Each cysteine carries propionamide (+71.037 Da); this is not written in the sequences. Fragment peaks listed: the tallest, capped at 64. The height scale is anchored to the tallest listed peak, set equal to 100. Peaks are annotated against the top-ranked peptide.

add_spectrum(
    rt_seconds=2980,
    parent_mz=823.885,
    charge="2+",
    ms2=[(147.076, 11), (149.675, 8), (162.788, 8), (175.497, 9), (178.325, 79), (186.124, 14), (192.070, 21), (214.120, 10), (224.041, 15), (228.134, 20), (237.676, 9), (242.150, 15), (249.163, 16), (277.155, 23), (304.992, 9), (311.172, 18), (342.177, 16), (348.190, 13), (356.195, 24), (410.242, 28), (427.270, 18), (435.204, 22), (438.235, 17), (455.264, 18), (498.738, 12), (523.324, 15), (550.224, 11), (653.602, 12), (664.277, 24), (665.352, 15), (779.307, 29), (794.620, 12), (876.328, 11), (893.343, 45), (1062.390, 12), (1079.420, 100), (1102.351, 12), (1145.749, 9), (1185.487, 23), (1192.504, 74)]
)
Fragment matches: 186.124 -> NV-CO internal, 214.120 -> NV internal, 228.134 -> IN internal, 242.150 -> b3, 356.195 -> b4, 427.270 -> a5, 435.204 -> y4, 438.235 -> b5-NH3, 455.264 -> b5, 550.224 -> y5, 664.277 -> y6, 779.307 -> y7, 876.328 -> y8-NH3, 893.343 -> y8, 1062.390 -> y9-NH3, 1079.420 -> y9, 1192.504 -> y10
Proposed sequence: AGINVLWNDNDGGCK
Est. probability: 99%
Mods: only the fixed ones; Elemental formula: C69H107N21O24S; Backbone bonds with an ion: 9 of 14; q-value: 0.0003; Measured neutral mass: 1645.755 Da; Order not shown by the fragments: A1-I3, G12-K15

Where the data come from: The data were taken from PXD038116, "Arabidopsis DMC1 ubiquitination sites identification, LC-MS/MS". Conditions of this sample: organism: Arabidopsis thaliana; material: recombinant DMC1 protein purified from Escherichia coli; treatment: in vitro ubiquitination assay. The peptides come from proteins digested with trypsin. Spectra were acquired on Orbitrap Fusion Lumos.